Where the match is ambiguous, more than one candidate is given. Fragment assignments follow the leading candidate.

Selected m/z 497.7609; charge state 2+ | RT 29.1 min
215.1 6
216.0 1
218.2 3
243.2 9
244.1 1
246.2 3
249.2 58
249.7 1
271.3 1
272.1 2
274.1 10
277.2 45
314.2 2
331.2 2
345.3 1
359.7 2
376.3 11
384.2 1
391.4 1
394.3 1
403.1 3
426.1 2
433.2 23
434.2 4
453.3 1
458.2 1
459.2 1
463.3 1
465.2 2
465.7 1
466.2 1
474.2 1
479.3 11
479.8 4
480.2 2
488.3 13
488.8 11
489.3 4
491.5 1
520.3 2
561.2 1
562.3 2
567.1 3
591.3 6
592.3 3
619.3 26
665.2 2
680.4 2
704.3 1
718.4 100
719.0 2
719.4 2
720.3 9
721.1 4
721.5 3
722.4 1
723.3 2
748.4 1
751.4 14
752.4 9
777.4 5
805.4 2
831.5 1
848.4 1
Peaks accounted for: [(218.2, "y2 +AK"), (619.3, "y6"), (718.4, "y7 +V"), (359.7, "y7^2"), (277.2, "b2 +YI"), (376.3, "b3 +V"), (433.2, "b4 +G"), (777.4, "b7 +QTD"), (249.2, "a2"), (488.8, "precursor-H2O^2")]
Peptide candidates:
1) YIVGQTDAK: high
Modified residues: none | Chemical formula: C44H71N11O15 | Cleavages seen: 4 of 8 | Source protein: Uncharacterized protein (AB1Y20_015113, A0AB34JXK4) | Protein positions: 69-77

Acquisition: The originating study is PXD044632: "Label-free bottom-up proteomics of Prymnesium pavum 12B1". Sampled organism(s): Prymnesium parvum. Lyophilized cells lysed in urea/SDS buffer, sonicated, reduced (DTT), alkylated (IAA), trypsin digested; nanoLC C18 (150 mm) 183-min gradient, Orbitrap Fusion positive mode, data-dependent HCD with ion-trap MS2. Sample details: strain: 12B1; material: lyophilized cell pellet; extract: tryptic peptides (urea/SDS lysate). The peptides come from proteins digested with trypsin. Run on Orbitrap Fusion, fragmented with CID. Expect fragment mass errors of up to 0.5 m/z.